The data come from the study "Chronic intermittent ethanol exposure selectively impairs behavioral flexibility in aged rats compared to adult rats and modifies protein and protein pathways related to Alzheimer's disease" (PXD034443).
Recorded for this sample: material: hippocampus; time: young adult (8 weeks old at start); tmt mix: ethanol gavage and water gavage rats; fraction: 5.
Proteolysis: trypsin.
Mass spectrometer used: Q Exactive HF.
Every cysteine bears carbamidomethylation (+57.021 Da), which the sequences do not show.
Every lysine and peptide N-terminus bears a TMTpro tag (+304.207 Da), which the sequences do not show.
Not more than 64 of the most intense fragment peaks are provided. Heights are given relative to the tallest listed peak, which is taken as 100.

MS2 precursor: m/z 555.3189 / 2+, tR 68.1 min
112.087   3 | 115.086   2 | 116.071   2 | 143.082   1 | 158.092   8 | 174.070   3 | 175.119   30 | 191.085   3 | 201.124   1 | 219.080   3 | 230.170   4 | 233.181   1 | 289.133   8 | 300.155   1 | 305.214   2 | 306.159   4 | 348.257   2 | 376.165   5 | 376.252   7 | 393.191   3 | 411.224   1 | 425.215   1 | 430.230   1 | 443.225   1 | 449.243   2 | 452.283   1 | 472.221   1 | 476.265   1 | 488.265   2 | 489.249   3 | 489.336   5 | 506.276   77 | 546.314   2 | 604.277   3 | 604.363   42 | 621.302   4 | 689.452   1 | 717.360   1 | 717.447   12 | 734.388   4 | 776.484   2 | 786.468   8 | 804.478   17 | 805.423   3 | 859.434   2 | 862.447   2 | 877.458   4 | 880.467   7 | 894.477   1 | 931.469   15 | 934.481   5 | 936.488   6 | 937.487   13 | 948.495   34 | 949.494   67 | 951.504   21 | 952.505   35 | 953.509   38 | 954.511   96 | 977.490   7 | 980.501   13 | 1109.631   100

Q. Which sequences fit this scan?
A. ALDLSMR
Assignment confidence: firm

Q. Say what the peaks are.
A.
1109.631  precursor
506.276  y4
604.363  b3
175.119  y1
804.478  b5
717.447  b4
289.133  y2-NH3
786.468  b5-H2O
158.092  y1-NH3
376.252  b1
376.165  y3-NH3
489.336  b2
734.388  y6
621.302  y5
306.159  y2
393.191  y3
604.277  y5-NH3
489.249  y4-NH3
112.087  immonium R-NH3
488.265  y4-H2O
305.214  intact tag
776.484  a5
546.314  precursor-H2O^2
348.257  a1
689.452  a4
717.360  y6-NH3

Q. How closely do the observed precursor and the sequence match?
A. The error is -0.2 ppm relative to the theoretical m/z of 555.3190.

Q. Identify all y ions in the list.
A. y1, y2, y3, y4, y5 and y6.